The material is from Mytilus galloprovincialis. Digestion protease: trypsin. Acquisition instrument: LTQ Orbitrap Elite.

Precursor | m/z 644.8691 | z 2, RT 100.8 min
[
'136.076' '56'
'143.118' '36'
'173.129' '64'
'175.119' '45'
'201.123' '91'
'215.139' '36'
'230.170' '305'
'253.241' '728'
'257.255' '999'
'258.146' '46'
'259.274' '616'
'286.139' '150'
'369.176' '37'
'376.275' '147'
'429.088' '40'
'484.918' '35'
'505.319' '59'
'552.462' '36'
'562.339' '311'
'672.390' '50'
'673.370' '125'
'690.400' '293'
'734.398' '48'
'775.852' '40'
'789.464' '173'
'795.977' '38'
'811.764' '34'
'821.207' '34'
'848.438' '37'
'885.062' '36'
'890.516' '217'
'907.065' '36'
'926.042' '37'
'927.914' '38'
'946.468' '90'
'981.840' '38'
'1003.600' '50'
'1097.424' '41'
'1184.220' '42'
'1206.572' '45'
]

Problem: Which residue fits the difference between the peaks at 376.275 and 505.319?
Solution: That is a gap of 129.044, so it matches glutamate (E) (residue mass 129.043).

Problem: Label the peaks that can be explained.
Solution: {"376.275": "y1", "505.319": "y2", "562.339": "y3", "690.400": "y4", "789.464": "y5", "890.516": "y6", "1003.600": "y7", "286.139": "b3", "672.390": "y4-H2O", "673.370": "y4-NH3", "258.146": "a3", "230.170": "intact tag"}

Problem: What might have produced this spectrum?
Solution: DGILTVQGEK(tmt) (0.99)

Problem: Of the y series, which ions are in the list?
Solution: y1, y2, y3, y4, y5, y6 and y7.